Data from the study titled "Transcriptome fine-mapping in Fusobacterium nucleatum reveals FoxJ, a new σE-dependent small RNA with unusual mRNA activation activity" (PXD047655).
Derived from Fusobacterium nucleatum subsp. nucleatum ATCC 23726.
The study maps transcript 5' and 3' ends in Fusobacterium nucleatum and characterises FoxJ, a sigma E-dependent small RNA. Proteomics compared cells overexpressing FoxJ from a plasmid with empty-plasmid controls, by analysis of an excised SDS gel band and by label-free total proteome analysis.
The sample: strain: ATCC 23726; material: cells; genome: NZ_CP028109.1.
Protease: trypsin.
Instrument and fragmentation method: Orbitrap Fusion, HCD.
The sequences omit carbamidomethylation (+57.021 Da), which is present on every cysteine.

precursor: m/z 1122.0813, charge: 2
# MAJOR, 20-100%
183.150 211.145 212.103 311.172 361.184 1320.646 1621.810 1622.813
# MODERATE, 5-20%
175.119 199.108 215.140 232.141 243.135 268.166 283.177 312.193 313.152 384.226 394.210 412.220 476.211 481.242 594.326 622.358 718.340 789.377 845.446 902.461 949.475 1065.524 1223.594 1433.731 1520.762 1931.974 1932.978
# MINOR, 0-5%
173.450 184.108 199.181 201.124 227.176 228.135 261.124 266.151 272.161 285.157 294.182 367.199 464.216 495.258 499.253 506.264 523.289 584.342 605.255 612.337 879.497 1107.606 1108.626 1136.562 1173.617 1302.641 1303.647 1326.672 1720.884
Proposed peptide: PITPNVTSLPSAYLALEDEGR - 0.99
Mods: none
Calculated monoisotopic mass: 2242.1481 Da
Error: -0.0 ppm
Explained intensity: 82%
Cleavages seen: 18 of 20
Species: Fusobacterium nucleatum
Order taken from the database: P1-I2, P4-N5
Annotation:
| m/z | ion |
|---|---|
| 175.119 | y1 |
| 183.150 | a2 |
| 184.108 | internal PN-CO |
| 199.108 | internal TP |
| 201.124 | internal VT |
| 211.145 | b2 |
| 212.103 | internal PN |
| 215.140 | internal IT |
| 232.141 | y2 |
| 243.135 | internal LE |
| 294.182 | b3-H2O |
| 311.172 | internal PNV |
| 312.193 | b3 |
| 313.152 | internal TPN |
| 361.184 | y3 |
| 412.220 | internal TPNV |
| 476.211 | y4 |
| 499.253 | internal PNVTS |
| 506.264 | b5-NH3 |
| 523.289 | b5 |
| 605.255 | y5 |
| 612.337 | internal PNVTSL |
| 622.358 | b6 |
| 718.340 | y6 |
| 789.377 | y7 |
| 902.461 | y8 |
| 1065.524 | y9 |
| 1107.606 | b11 |
| 1136.562 | y10 |
| 1223.594 | y11 |
| 1302.641 | y12-H2O |
| 1303.647 | y12-H2O M+1 |
| 1320.646 | y12 |
| 1433.731 | y13 |
| 1520.762 | y14 |
| 1621.810 | y15 |
| 1622.813 | y15 M+1 |
| 1720.884 | y16 |
| 1931.974 | y18 |
| 1932.978 | y18 M+1 |